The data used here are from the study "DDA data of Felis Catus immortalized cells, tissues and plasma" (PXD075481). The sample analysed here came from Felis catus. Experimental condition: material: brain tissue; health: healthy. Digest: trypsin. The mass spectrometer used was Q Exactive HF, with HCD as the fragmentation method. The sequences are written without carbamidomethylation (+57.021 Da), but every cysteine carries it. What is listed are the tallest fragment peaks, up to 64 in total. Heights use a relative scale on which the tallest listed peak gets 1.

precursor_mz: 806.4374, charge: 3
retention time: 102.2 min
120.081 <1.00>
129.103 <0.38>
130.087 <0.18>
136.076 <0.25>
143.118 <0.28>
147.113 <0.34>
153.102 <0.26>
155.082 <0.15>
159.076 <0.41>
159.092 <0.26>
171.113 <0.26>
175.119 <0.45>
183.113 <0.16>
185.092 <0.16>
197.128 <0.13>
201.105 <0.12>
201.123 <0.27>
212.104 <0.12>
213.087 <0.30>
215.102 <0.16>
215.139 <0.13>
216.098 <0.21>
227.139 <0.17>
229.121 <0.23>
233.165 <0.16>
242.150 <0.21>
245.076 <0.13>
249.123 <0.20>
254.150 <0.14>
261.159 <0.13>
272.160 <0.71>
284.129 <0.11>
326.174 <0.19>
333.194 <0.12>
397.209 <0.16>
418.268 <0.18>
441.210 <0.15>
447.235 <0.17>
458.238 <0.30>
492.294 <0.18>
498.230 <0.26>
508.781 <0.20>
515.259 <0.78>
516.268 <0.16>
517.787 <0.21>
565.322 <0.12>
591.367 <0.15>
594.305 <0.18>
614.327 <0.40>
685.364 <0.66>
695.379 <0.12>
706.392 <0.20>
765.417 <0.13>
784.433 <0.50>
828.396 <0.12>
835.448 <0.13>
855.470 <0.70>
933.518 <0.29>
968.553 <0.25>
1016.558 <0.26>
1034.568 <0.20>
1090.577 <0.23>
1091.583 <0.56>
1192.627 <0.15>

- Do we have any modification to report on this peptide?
  No modifications to list.

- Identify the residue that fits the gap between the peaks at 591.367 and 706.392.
  The gap equals 115.025 and corresponds to aspartate (D), which has a residue mass of 115.027.

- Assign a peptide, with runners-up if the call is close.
  AVLAHVDVQTLSSQLAVAVGPGER (confidence 99%)

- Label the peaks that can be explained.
  515.259 is y5, 855.470 is y9, 685.364 is y7, 784.433 is y8, 175.119 is y1, 614.327 is y6, 458.238 is y4, 933.518 is b9, 143.118 is a2, 201.123 is internal-LS, 1016.558 is b10-H2O, 171.113 is b2, 153.102 is b2-H2O, 498.230 is y5-NH3, 968.553 is y10, 242.150 is internal-QL, 216.098 is internal-SQ, 517.787 is b10++, 706.392 is b7, 1034.568 is b10, 508.781 is b10-H2O++, 492.294 is b5, 183.113 is internal-LS-H2O, 215.102 is internal-VD, 155.082 is internal-GP, 591.367 is b6, 441.210 is y4-NH3, 254.150 is internal-VGP, 215.139 is internal-TL, 197.128 is internal-TL-H2O, 565.322 is b11-H2O++, 212.104 is internal-GPG
Apparently also in the isolation window: TGLFTPDLAFEATVK (2+), giving 147.113 is y1, 159.076 is b2, 272.160 is b3, 418.268 is y4, 765.417 is y7, 1090.577 is y10